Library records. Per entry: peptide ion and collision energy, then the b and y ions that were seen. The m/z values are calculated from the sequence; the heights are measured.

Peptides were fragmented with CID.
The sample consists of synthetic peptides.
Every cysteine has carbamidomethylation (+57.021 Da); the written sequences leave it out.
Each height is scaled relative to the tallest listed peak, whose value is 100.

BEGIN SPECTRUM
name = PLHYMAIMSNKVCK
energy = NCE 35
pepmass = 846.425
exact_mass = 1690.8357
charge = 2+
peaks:
  (741.36, 100) [y12++]
  (1181.58, 70) [y10+]
  (826.43, 58) [b7+]
  (1050.54, 56) [y9+]
  (866.42, 56) [y7+]
  (713.34, 50) [b6+]
  (979.51, 47) [y8+]
  (1344.65, 46) [y11+]
  (735.38, 43) [y6+]
  (773.37, 37) [b13++]
  (642.31, 37) [b5+]
  (957.47, 33) [b8+]
  (1385.71, 29) [b12+]
  (511.27, 25) [b4+]
  (307.14, 25) [y2+]
  (797.90, 24) [y13++]
  (1286.64, 14) [b11+]
  (348.20, 14) [b3+]
  (1158.54, 13) [b10+]
  (648.35, 12) [y5+]
  (643.82, 10) [b11++]
  (1044.50, 10) [b9+]
  (406.21, 9) [y3+]
  (672.83, 8) [y11++]
  (693.36, 7) [b12++]
  (1481.71, 7) [y12+]
  (534.31, 6) [y4+]
  (1545.74, 6) [b13+]
  (591.30, 2) [y10++]
  (479.24, 1) [b8++]
  (490.26, 1) [y8++]
END SPECTRUM

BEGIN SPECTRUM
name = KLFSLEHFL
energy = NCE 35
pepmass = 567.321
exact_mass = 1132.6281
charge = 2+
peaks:
  (501.77, 100) [b8++]
  (428.24, 64) [b7++]
  (855.47, 60) [b7+]
  (892.46, 49) [y7+]
  (1005.54, 31) [y8+]
  (279.17, 22) [y2+]
  (745.39, 20) [y6+]
  (718.41, 15) [b6+]
  (416.23, 15) [y3+]
  (545.27, 12) [y4+]
  (589.37, 9) [b5+]
  (389.25, 6) [b3+]
  (658.36, 6) [y5+]
  (242.19, 5) [b2+]
  (476.29, 2) [b4+]
  (503.27, 1) [y8++]
  (1002.54, 1) [b8+]
  (446.73, 1) [y7++]
  (373.20, 1) [y6++]
  (329.68, 1) [y5++]
  (295.19, 1) [b5++]
  (273.14, 1) [y4++]
END SPECTRUM

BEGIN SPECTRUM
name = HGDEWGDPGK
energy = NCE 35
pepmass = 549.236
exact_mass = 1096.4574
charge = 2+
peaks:
  (797.28, 100) [b7+]
  (301.19, 60) [y3+]
  (960.41, 6) [y9+]
  (204.13, 4) [y2+]
  (439.16, 3) [b4+]
  (903.38, 3) [y8+]
  (788.36, 3) [y7+]
  (625.24, 3) [b5+]
  (659.31, 2) [y6+]
  (310.11, 2) [b3+]
  (195.09, 2) [b2+]
  (951.36, 2) [b9+]
  (473.24, 1) [y5+]
  (476.18, 1) [b9++]
  (682.26, 1) [b6+]
  (416.21, 1) [y4+]
  (894.34, 1) [b8+]
  (452.20, 1) [y8++]
  (447.67, 1) [b8++]
  (237.12, 1) [y5++]
  (330.16, 1) [y6++]
  (313.12, 1) [b5++]
END SPECTRUM

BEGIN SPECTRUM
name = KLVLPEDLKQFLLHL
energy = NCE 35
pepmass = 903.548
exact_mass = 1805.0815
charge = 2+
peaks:
  (1352.76, 100) [y11+]
  (838.00, 98) [b14++]
  (454.34, 31) [b4+]
  (1537.94, 29) [b13+]
  (795.46, 19) [b7+]
  (782.96, 19) [y13++]
  (1011.63, 18) [y8+]
  (676.88, 18) [y11++]
  (839.50, 16) [y14++]
  (1465.84, 14) [y12+]
  (733.42, 12) [y12++]
  (1424.85, 12) [b12+]
  (1126.66, 7) [y9+]
  (1036.64, 7) [b9+]
  (269.16, 7) [y2+]
  (770.46, 6) [y6+]
  (680.43, 5) [b6+]
  (1311.77, 5) [b11+]
  (642.40, 5) [y5+]
  (382.24, 5) [y3+]
  (769.47, 4) [b13++]
  (1564.91, 4) [y13+]
  (1164.70, 4) [b10+]
  (341.25, 4) [b3+]
  (908.55, 3) [b8+]
  (1255.70, 3) [y10+]
  (495.33, 3) [y4+]
  (712.93, 2) [b12++]
  (656.39, 1) [b11++]
  (628.36, 1) [y10++]
  (551.39, 1) [b5+]
  (1677.99, 1) [y14+]
  (506.32, 1) [y8++]
  (563.83, 1) [y9++]
  (398.23, 1) [b7++]
END SPECTRUM

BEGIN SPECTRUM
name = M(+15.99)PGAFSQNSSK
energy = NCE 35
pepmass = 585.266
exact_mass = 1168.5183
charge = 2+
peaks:
  (797.38, 100) [y7+]
  (925.44, 86) [y9+]
  (650.31, 80) [y6+]
  (868.42, 29) [y8+]
  (373.15, 27) [b4+]
  (511.75, 26) [y10++]
  (245.10, 25) [b2+]
  (563.28, 21) [y5+]
  (520.22, 18) [b5+]
  (1022.49, 18) [y10+]
  (435.22, 17) [y4+]
  (1023.42, 13) [b10+]
  (302.12, 9) [b3+]
  (321.18, 8) [y3+]
  (234.14, 7) [y2+]
  (399.19, 4) [y7++]
  (735.31, 4) [b7+]
  (936.39, 3) [b9+]
  (463.22, 3) [y9++]
  (849.36, 3) [b8+]
  (607.25, 2) [b6+]
  (434.71, 1) [y8++]
  (282.14, 1) [y5++]
END SPECTRUM

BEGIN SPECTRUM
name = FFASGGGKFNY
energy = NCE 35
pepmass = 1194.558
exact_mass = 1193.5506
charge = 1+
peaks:
  (900.42, 100) [y9+]
  (899.44, 27) [b9+]
  (1013.48, 24) [b10+]
  (752.37, 22) [b8+]
  (829.38, 19) [y8+]
  (742.35, 14) [y7+]
  (685.33, 11) [y6+]
  (571.29, 10) [y4+]
  (628.31, 8) [y5+]
  (624.28, 6) [b7+]
  (510.23, 2) [b5+]
  (443.19, 2) [y3+]
  (453.21, 2) [b4+]
  (567.26, 2) [b6+]
  (1047.49, 1) [y10+]
  (366.18, 1) [b3+]
END SPECTRUM

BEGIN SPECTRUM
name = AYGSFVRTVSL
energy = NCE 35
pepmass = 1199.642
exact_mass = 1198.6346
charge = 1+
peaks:
  (781.40, 100) [b7+]
  (1068.55, 88) [b10+]
  (981.52, 37) [b9+]
  (965.54, 33) [y9+]
  (882.45, 31) [b8+]
  (821.49, 24) [y7+]
  (674.42, 18) [y6+]
  (908.52, 13) [y8+]
  (526.23, 13) [b5+]
  (575.35, 13) [y5+]
  (625.30, 12) [b6+]
  (1128.60, 5) [y10+]
  (379.16, 4) [b4+]
  (419.25, 4) [y4+]
END SPECTRUM

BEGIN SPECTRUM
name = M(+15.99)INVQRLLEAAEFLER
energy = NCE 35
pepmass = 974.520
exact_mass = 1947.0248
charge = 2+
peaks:
  (835.43, 100) [y7+]
  (1113.61, 57) [b9+]
  (564.31, 51) [y4+]
  (1384.73, 28) [b12+]
  (1773.92, 25) [b15+]
  (1190.64, 23) [y10+]
  (844.46, 20) [y14++]
  (1077.56, 18) [y9+]
  (764.39, 16) [y6+]
  (693.36, 13) [y5+]
  (871.48, 13) [b7+]
  (787.44, 12) [y13++]
  (1184.65, 10) [b10+]
  (887.46, 10) [b15++]
  (964.47, 10) [y8+]
  (758.40, 9) [b6+]
  (673.88, 8) [y11++]
  (766.40, 8) [b13++]
  (592.83, 7) [b10++]
  (737.90, 6) [y12++]
  (1531.79, 6) [b13+]
  (984.57, 6) [b8+]
  (1255.68, 5) [b11+]
  (474.24, 4) [b4+]
  (692.87, 3) [b12++]
  (557.31, 3) [b9++]
  (417.25, 3) [y3+]
  (602.30, 3) [b5+]
  (539.28, 3) [y9++]
  (375.17, 2) [b3+]
  (304.16, 2) [y2+]
  (628.34, 2) [b11++]
  (1644.88, 2) [b14+]
  (1474.80, 2) [y12+]
  (1346.74, 1) [y11+]
  (1573.87, 1) [y13+]
  (1687.91, 1) [y14+]
END SPECTRUM

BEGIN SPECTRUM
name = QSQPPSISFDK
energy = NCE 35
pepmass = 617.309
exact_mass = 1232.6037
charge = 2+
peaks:
  (1018.52, 100) [y9+]
  (1087.51, 65) [b10+]
  (1105.55, 53) [y10+]
  (216.10, 45) [b2+]
  (553.28, 43) [y10++]
  (445.73, 41) [y8++]
  (696.36, 32) [y6+]
  (538.26, 22) [b5+]
  (496.24, 20) [y4+]
  (972.48, 19) [b9+]
  (793.41, 17) [y7+]
  (344.16, 13) [b3+]
  (305.17, 12) [y5++]
  (890.46, 10) [y8+]
  (262.14, 9) [y2+]
  (738.38, 7) [b7+]
  (441.21, 6) [b4+]
  (397.21, 6) [y7++]
  (409.21, 1) [y3+]
END SPECTRUM

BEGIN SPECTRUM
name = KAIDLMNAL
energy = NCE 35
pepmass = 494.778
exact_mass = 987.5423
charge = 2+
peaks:
  (429.23, 100) [b8++]
  (857.45, 70) [b8+]
  (672.37, 25) [b6+]
  (541.33, 25) [b5+]
  (786.42, 25) [b7+]
  (448.22, 22) [y4+]
  (676.33, 16) [y6+]
  (313.22, 15) [b3+]
  (317.18, 14) [y3+]
  (203.14, 10) [y2+]
  (561.31, 5) [y5+]
  (336.69, 3) [b6++]
  (789.42, 3) [y7+]
  (860.45, 2) [y8+]
  (200.14, 1) [b2+]
  (271.17, 1) [b5++]
END SPECTRUM

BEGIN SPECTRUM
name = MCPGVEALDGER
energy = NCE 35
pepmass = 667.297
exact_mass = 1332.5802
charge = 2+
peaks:
  (1042.52, 100) [y10+]
  (521.76, 66) [y10++]
  (292.08, 22) [b2+]
  (789.37, 11) [y7+]
  (545.22, 8) [b5+]
  (601.78, 5) [y11++]
  (660.33, 4) [y6+]
  (476.21, 4) [y4+]
  (361.18, 3) [y3+]
  (858.38, 3) [b8+]
  (973.41, 2) [b9+]
  (589.29, 2) [y5+]
  (945.46, 2) [y9+]
  (745.30, 2) [b7+]
  (888.44, 2) [y8+]
  (1159.48, 1) [b11+]
  (674.26, 1) [b6+]
  (446.15, 1) [b4+]
  (1202.55, 1) [y11+]
  (389.13, 1) [b3+]
  (304.16, 1) [y2+]
  (1030.43, 1) [b10+]
  (473.24, 1) [y9++]
END SPECTRUM